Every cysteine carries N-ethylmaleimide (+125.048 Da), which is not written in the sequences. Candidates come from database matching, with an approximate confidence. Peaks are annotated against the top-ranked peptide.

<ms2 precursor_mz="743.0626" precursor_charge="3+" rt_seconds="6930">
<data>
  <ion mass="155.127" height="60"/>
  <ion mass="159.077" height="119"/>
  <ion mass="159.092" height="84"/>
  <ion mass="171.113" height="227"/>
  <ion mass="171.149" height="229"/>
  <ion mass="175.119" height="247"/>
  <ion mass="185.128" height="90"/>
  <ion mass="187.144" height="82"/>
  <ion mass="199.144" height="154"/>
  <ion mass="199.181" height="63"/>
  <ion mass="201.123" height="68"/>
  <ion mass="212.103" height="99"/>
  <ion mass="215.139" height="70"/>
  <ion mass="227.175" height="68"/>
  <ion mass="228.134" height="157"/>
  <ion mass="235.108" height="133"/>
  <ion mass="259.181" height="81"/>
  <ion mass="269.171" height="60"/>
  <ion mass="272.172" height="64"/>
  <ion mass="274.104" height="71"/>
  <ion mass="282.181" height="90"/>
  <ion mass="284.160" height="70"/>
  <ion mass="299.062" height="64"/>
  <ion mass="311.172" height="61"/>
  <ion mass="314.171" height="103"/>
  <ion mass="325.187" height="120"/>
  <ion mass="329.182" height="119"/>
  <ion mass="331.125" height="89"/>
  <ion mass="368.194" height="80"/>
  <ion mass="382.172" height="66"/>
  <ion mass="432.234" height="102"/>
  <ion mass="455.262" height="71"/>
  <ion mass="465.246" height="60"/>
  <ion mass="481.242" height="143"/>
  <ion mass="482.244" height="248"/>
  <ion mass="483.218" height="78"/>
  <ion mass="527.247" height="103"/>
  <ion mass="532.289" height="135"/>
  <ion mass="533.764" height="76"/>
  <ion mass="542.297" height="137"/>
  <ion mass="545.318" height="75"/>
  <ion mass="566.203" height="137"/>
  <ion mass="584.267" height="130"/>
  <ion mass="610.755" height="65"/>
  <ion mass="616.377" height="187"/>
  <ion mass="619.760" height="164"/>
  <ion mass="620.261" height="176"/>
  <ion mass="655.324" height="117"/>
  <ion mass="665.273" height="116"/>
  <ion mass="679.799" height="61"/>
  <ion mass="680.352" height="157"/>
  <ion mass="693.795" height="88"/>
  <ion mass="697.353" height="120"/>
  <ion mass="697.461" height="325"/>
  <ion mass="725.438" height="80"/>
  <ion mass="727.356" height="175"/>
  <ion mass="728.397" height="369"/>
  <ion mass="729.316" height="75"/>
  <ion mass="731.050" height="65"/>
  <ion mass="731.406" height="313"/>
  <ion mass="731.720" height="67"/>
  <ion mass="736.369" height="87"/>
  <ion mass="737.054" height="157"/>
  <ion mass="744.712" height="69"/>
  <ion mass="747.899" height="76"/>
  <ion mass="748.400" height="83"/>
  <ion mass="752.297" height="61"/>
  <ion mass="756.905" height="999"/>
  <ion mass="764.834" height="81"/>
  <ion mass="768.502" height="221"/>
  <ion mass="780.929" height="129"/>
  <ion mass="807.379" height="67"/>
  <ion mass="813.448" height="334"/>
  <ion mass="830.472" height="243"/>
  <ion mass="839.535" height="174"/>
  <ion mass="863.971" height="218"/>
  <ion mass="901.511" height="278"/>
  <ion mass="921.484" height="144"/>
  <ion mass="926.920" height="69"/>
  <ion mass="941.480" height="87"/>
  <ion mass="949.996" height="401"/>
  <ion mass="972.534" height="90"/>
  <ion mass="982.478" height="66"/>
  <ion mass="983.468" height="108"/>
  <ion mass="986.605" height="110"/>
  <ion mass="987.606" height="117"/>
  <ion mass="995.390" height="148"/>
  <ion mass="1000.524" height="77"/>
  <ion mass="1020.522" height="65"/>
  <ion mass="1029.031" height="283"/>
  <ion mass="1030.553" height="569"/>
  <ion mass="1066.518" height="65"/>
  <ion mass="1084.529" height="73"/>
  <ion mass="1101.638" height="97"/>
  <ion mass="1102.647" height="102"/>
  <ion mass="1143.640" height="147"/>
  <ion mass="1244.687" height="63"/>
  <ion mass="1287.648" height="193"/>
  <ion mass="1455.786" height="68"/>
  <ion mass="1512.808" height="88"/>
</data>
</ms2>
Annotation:
y1	175.12
y5	616.38
y6	731.41
y7	830.47
y8	901.51
y9	1030.55
y10	1143.64
y11	1244.69
y13	1455.79
y13++	728.40
y14	1512.81
y14++	756.91
y15++	813.45
y16++	863.97
y17++	921.48
y18++	950.00
y19++	1000.52
y20++	1029.03
b2	171.11
b3	228.13
b4	329.18
b12	1084.53
y14-H2O++	747.90
y18-NH3++	941.48
y20-NH3++	1020.52
b4-H2O	311.17
b5-H2O	368.19
b6-H2O	483.22
b7-H2O	584.27
b8-H2O	697.35
b12-H2O	1066.52
prec-H2O+++	737.05
int. GT	159.08
int. TL-CO	187.14
int. PN	212.10
int. TL	215.14
int. TGD	274.10
int. IEA	314.17
int. GTGD	331.13
y14-H2O++ isotope	748.40
Interpretation: GLGTGDTLGPNTIEAVDAEIKR
Estimated confidence: 99%
PTMs: none; Molecular formula: C94H159N27O35; Calculated mass: 2226.1492 Da; Mass error: +7.5 ppm; Share of listed intensity explained: 52%; Cleavages seen: 16 of 21; Organism: Drosophila melanogaster; Precursor neutral mass: 2226.166 Da

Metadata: The sample material stems from Drosophila melanogaster. Recorded for this sample: strain: S2R+; material: cells; silac mix: Hakai knockdown (heavy) vs lacZ control knockdown (light), forward. The proteins were cleaved with trypsin. These are HCD spectra acquired on Q Exactive Plus.